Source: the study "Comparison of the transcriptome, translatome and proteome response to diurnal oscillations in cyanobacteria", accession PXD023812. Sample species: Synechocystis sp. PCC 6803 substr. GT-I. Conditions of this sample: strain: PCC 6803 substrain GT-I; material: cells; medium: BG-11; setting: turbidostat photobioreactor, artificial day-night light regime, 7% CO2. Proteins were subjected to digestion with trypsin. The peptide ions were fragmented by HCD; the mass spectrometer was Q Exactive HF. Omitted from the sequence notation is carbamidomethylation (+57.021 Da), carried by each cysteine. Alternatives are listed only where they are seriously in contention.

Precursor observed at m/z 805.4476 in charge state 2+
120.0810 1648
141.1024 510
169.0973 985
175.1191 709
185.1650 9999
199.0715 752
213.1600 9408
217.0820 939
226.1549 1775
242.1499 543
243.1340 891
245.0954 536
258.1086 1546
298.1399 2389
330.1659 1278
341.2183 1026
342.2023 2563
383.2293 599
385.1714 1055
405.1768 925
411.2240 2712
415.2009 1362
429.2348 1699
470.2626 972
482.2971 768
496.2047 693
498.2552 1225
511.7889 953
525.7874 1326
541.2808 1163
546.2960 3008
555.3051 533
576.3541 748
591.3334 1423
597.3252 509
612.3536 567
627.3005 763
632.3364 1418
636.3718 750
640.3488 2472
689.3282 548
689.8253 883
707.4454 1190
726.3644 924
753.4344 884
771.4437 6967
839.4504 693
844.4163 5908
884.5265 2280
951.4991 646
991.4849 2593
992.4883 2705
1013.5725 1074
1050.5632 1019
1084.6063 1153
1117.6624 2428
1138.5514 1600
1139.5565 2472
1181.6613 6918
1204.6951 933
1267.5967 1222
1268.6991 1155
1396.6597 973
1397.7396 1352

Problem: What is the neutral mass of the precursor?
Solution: The value is 1608.881 Da, the product of (m/z − 1.00728) and 2.

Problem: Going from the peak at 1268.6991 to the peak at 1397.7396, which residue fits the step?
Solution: The step is 129.0405; glutamate (E) has residue mass 129.0426 and matches it.

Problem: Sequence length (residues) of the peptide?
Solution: It has 15 residues.

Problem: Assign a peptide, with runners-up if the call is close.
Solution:
- VLESPAELPKPM[Oxidation]AVI [almost certain, 99%]

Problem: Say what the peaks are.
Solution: 546.30: y5; 771.44: y7; 884.53: y8; 1013.57: y9; 1084.61: y10; 1181.66: y11; 591.33: y11++; 1268.70: y12; 1397.74: y13; 213.16: b2; 342.20: b3; 429.23: b4; 597.33: b6; 726.36: b7; 839.45: b8; 482.30: y5-CH4SO; 707.45: y7-CH4SO; 1117.66: y11-CH4SO; 1204.70: y12-CH4SO; 411.22: b4-H2O; 185.17: a2; 141.10: int. PA-CO; 169.10: int. PA; 199.07: int. ES-H2O; 217.08: int. ES; 226.15: int. PK; 243.13: int. LE; 245.10: int. PM[Oxidation]; 298.14: int. PAE; 330.17: int. LES; 385.17: int. ESPA; 415.20: int. PM[Oxidation]AV; 541.28: int. PKPM[Oxidation]A; 636.37: int. PAELPK; 640.35: int. PKPM[Oxidation]AV
Probable second peptide in the scan: VIQEFFPDSQLER/2 at m/z 804.41, with 175.12: y1; 341.22: b3; 470.26: b4; 632.34: y5; 844.42: y7; 991.48: y8; 1138.55: y9; 1267.60: y10